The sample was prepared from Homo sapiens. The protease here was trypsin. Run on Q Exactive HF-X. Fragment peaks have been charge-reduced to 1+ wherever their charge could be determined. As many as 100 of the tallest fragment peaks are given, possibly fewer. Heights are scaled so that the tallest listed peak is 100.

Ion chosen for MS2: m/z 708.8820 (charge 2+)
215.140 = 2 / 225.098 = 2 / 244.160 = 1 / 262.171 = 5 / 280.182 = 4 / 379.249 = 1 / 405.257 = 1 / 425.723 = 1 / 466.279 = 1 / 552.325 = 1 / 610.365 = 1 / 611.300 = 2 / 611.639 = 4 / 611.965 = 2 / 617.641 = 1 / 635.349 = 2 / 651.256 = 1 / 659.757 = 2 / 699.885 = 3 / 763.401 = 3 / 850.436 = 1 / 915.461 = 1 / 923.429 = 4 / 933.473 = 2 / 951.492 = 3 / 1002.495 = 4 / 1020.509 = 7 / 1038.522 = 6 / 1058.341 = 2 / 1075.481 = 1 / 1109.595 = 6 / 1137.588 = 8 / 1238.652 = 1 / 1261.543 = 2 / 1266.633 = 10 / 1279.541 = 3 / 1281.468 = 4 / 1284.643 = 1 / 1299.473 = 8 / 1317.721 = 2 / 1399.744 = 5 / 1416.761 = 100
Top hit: R(+6.02)IETEQSTSVEK(+4.03)
Posterior probability: 99%
Modified residues: a heavy SILAC label on R1 and a SILAC label on K12
Chemical formula: C51[13C]6H95[2H]4N17O24
Share of listed intensity explained: 75%
Bond coverage: 8 of 11
Protein match: Signal-transducing adaptor protein 1 (STAP1, Q9ULZ2)
Protein's organism: Homo sapiens
Stretches of unproven order: R1-E3, T4-E5
Explained peaks:
| m/z | ion |
|---|---|
| 280.182 | y2 |
| 379.249 | y3 |
| 466.279 | y4 |
| 405.257 | b3 |
| 635.349 | b5 |
| 763.401 | b6 |
| 850.436 | b7 |
| 425.723 | b7++ |
| 951.492 | b8 |
| 1038.522 | b9 |
| 1137.588 | b10 |
| 1266.633 | b11 |
| 262.171 | y2-H2O |
| 933.473 | b8-H2O |
| 1020.509 | b9-H2O |
| 1109.595 | a10 |
| 1238.652 | a11 |
| 699.885 | parent-H2O++ |
| 1416.761 | parent |